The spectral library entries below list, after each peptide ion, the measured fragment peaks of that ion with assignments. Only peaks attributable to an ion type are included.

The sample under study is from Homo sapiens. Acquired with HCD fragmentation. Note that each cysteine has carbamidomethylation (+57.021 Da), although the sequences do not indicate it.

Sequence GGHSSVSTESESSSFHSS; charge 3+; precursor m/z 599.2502
110.0715 100.0 Imm-H
738.3025 68.0 y7
102.0552 55.9 Imm-E
330.1405 50.8 y3
525.2427 38.1 b6
651.2740 38.1 y6
507.2300 32.4 b6-H2O
285.1340 32.1 internal FH
199.0712 30.5 internal ES-H2O
546.2287 29.3 y5-H2O
189.0869 28.1 internal ST
954.3807 27.4 y9
217.0816 26.6 internal ES
225.0973 25.5 internal HS
459.1976 24.7 y4-H2O
695.3092 24.6 b8-H2O
633.2619 24.4 y6-H2O
312.1297 23.7 y3-H2O
564.2370 23.5 y5
612.2730 19.2 b7
824.3549 19.2 b9-H2O
372.1639 19.0 internal SFH
171.0763 18.6 internal ST-H2O
477.2081 17.8 y4
594.2624 16.9 b7-H2O
339.1437 14.0 b4
720.2950 13.1 y7-H2O
252.1084 13.0 b3
842.3630 12.4 b9
Match probability: 99%

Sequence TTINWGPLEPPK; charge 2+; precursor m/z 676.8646
341.2180 100.0 y3
737.4203 55.4 y7
1037.5295 29.4 y9
923.4963 27.3 y8
680.3990 23.0 y6
298.1756 19.8 b3-H2O
203.1023 17.6 b2
228.1342 9.0 internal IN
175.1072 8.7 a2
185.0921 7.7 b2-H2O
470.2634 7.0 y4
323.2096 6.5 y3-H2O
129.1023 6.5 y1-H2O
130.0861 6.3 y1-NH3
244.1640 6.2 y2
1150.6193 6.1 y10
147.1126 5.5 y1
Match probability: 99%

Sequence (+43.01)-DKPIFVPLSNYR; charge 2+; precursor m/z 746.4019
749.3933 100.0 y6
1205.6676 60.0 y10
995.5295 47.5 y8
183.1492 37.2 internal PI-CO
358.2121 31.1 internal PIF
211.1440 29.9 internal PI
848.4611 29.7 y7
1108.6143 14.9 y9
732.3696 9.8 y6-NH3
457.2808 8.3 internal PIFV
175.1190 8.1 y1
269.1241 7.6 b2-H2O
287.1346 6.8 b2
120.0812 4.5 Imm-F
270.1063 4.3 b2-NH3
339.2381 4.3 internal KPI
261.1572 3.9 internal IF
384.1886 3.3 b3
539.2549 3.2 y4
486.3066 3.0 internal KPIF
652.3400 2.9 y5
367.1606 2.7 b3-NH3
435.1992 2.6 y3-NH3
338.1827 2.5 y2
575.2823 2.3 internal PLSNY
412.2198 2.3 b7-NH3 2+
731.3821 2.3 y6-H2O
Match probability: 99%